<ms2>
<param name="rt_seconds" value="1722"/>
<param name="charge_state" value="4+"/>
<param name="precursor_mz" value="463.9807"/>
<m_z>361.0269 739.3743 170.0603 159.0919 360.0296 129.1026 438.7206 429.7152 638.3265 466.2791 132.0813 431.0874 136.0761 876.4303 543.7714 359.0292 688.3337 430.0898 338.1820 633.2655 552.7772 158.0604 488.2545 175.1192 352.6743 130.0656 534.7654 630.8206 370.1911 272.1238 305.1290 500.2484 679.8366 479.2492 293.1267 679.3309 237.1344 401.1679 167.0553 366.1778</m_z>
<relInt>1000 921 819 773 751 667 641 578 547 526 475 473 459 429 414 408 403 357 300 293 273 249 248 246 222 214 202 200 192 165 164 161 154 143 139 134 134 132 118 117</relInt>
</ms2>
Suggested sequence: WYKDGVEVHTGDKYR
P(correct): 99%
Monoisotopic mass: 1851.8904 Da
Backbone bonds with an ion: 10 of 14
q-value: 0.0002
Order taken from the database: W1-K3, G5-V6, G11-D12
Peak assignments:
  175.1192 y1
  338.1820 y2
  466.2791 y3
  638.3265 y5
  739.3743 y6
  370.1911 y6^2
  876.4303 y7
  438.7206 y7^2
  488.2545 y8^2
  552.7772 y9^2
  630.8206 y11^2
  688.3337 y12^2
  429.7152 y7-H2O^2
  479.2492 y8-H2O^2
  543.7714 y9-H2O^2
  679.3309 y12-H2O^2
  633.2655 b5-NH3
  366.1778 b6-H2O^2
  237.1344 internal-VH
  272.1238 internal-DGV
  401.1679 internal-DGVE
  136.0761 imm. Y
  159.0919 imm. W
  679.8366 y12-H2O^2 M+1

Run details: Species of origin: Sus scrofa domesticus. Decellularized porcine heart extracellular matrix (HEM) hydrogel, used as a scaffold for engineered human cardiac tissues, was profiled by bottom-up proteomics. The design tests reproducibility across production batches from one donor (A#1–A#3) and across different donor hearts (A, B, C). Recorded for this sample: material: decellularized heart extracellular matrix hydrogel. Protein digestion was performed with trypsin. Data were collected with HCD fragmentation on Q Exactive HF.